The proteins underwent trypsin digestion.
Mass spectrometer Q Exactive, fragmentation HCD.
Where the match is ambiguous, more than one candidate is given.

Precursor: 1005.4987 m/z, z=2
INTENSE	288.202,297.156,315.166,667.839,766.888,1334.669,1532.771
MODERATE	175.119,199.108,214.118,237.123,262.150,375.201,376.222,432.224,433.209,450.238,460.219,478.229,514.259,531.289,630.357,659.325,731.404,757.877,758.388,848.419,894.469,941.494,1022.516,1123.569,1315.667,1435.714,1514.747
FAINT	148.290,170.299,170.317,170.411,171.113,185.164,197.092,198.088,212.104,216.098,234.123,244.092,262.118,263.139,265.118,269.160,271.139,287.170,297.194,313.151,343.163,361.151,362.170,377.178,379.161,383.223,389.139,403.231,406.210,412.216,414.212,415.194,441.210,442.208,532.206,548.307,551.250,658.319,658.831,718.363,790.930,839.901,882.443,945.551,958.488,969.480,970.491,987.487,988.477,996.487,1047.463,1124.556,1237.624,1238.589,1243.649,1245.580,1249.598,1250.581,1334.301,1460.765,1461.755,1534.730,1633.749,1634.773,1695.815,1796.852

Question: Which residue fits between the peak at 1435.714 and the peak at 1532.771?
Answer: gap=97.057; residue=proline (P); residue mass=97.053

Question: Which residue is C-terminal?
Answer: The residue is arginine (R).

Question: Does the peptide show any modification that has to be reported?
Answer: Modifications to report: none.

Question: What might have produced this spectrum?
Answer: VNTYPTPNTQYTVQDLR - confident, 99%

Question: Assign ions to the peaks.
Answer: int. PT-CO = 171.113, y1+ = 175.119, b2-NH3+ = 197.092, int. NT-H2O = 198.088, int. PT = 199.108, int. PN = 212.104, b2+ = 214.118, int. NT = 216.098, int. TY-CO = 237.123, int. QD = 244.092, int. TY = 265.118, a3+ = 287.170, y2+ = 288.202, b3-H2O+ = 297.156, int. TPN = 313.151, b3+ = 315.166, int. VQD = 343.163, int. NTY-H2O = 361.151, int. TYP = 362.170, int. NTY = 379.161, y3+ = 403.231, int. PNTQ = 441.210, a4+ = 450.238, b4-H2O+ = 460.219, b4+ = 478.229, y4-NH3+ = 514.259, y4+ = 531.289, y5+ = 630.357, b6-H2O+ = 658.319, y11-H2O++ = 658.831, y11-NH3++ = 659.325, y11++ = 667.839, y12++ = 718.363, y6+ = 731.404, y13-H2O++ = 757.877, y13++ = 766.888, y14-NH3++ = 839.901, y14++ = 848.419, y7+ = 894.469, b9+ = 988.477, p-H2O++ = 996.487, y8+ = 1022.516, y9+ = 1123.569, y10+ = 1237.624, y11+ = 1334.669, y12+ = 1435.714, y13-H2O+ = 1514.747, y13+ = 1532.771

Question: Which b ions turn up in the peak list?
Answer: b2, b3, b4 and b9.

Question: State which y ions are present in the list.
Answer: y1, y2, y3, y4, y5, y6, y7, y8, y9, y10, y11, y12, y13 and y14.

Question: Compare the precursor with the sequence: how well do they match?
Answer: -1.3 ppm, based on a calculated m/z of 1005.5000.

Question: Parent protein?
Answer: non-specific serine/threonine protein kinase (PSYICH_LOCUS4557, A0A9P0CR31), residues 6364 to 6380.